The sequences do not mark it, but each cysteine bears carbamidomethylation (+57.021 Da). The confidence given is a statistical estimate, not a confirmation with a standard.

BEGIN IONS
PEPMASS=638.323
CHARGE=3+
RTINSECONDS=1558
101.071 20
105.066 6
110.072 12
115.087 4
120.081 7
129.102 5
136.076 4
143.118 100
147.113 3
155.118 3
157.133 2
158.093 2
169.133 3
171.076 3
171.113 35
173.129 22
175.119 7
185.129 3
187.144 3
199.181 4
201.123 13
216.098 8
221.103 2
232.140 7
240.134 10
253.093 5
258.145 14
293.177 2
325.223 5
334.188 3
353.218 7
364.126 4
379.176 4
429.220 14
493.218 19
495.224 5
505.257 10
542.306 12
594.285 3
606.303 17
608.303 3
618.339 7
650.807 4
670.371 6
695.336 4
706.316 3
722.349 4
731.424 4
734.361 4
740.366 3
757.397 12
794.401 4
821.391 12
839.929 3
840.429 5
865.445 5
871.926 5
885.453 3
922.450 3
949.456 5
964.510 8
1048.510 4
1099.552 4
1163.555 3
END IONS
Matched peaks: y1+ +R = 175.12 | y2+ +G = 232.14 | y3+ +M[Oxidation] = 379.18 | y4+ +N = 493.22 | y5+ +L = 606.30 | y6+ +Q = 734.36 | y7+ +S = 821.39 | y8+ +Q = 949.46 | y9+ +V = 1048.51 | y10+ +D = 1163.56 | y11++ +H = 650.81 | y15++ = 871.93 | b2+ +GL = 171.11 | b3+ +S = 258.15 | b8+ = 865.45 | b9+ +V = 964.51 | y1-NH3+ = 158.09 | y4-CH4SO+ = 429.22 | y5-CH4SO+ = 542.31 | y7-CH4SO+ = 757.40 | y8-CH4SO+ = 885.45 | y10-CH4SO+ = 1099.55 | y12-H2O++ = 706.32 | y15-CH4SO++ = 839.93 | b3-H2O+ = 240.13 | b4-H2O+ = 353.22 | a2+ = 143.12 | int(LS-CO) = 173.13 | int(LS) = 201.12 | int(QS) = 216.10 | int(HD) = 253.09 | immonium Q = 101.07 | immonium H = 110.07 | y15-CH4SO++ iso1 = 840.43
ID: GLSILT[Formyl]HDVQSQLNM[Oxidation]GR
Estimated probability: 85%
Other contenders: none found
PTMs: formylation on T6 and oxidation on M15
Monoisotopic mass: 1911.9473 Da
Share of listed intensity explained: 77%
Backbone bonds with an ion: 13 of 16
Taxon: Homo sapiens
Order not fixed by the main ion series: G1-L2, I4-T6

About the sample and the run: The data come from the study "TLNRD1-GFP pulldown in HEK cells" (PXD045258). The sample is from Homo sapiens. Sample details: strain: HEK293T; material: cell lysate; genotype: transient expression of GFP-TLNRD1; treatment: GFP-TLNRD1 bait; medium: DMEM with 10% fetal bovine serum; extract: GFP-Trap pulldown. The proteins had been digested by trypsin. How were the spectra acquired? On Orbitrap Fusion Lumos, using HCD.